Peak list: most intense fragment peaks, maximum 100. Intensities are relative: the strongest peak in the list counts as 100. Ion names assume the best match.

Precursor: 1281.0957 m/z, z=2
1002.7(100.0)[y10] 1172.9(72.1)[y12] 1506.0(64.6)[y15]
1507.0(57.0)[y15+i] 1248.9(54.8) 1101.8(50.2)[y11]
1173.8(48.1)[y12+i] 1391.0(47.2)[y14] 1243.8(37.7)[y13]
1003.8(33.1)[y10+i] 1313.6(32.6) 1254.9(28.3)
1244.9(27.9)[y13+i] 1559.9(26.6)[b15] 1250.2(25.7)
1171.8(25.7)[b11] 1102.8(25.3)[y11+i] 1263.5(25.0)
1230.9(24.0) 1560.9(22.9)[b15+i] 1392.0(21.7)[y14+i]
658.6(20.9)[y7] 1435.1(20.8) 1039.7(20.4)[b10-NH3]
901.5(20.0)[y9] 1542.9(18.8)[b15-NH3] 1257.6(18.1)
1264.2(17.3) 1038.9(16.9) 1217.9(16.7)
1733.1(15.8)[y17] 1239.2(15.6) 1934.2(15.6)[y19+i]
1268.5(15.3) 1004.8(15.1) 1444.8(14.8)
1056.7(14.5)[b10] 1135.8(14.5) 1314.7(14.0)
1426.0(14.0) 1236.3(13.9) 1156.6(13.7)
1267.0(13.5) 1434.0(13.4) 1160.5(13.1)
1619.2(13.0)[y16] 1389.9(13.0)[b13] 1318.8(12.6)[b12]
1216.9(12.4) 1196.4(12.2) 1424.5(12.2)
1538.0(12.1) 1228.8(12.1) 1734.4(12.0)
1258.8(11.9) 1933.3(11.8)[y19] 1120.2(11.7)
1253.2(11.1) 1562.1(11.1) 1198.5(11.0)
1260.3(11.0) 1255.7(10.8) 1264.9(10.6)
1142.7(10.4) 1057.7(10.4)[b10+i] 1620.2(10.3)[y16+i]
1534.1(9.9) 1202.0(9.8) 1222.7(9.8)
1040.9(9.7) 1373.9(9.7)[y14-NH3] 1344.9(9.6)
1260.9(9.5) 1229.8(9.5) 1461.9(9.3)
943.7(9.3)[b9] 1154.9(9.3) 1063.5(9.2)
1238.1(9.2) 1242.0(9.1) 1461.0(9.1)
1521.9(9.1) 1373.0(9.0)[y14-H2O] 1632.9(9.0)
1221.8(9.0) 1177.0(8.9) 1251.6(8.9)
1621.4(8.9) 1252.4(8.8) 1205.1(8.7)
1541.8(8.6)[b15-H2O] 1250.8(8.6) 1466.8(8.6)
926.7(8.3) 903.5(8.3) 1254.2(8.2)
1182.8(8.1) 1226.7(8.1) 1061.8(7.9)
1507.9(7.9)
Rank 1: SEGPEEAENIDFAAVTNEGGIQAGR
Reliability: 0.90
Other candidates: nothing close
Elemental formula: C106H165N31O43
Theoretical neutral mass: 2560.1678 Da
Intensity explained: 50%
Bond coverage: 11 of 24
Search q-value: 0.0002

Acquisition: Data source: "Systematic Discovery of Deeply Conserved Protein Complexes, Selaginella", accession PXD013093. Species of origin: Selaginella moellendorffii. Sample details: run type: fraction series; material: green tissue; extract: native protein extract, size exclusion chromatography; fraction: SEC fraction 05. Digested with trypsin. The instrument used was Orbitrap Fusion Lumos. Low-resolution MS/MS; allow 0.5 m/z on fragment masses.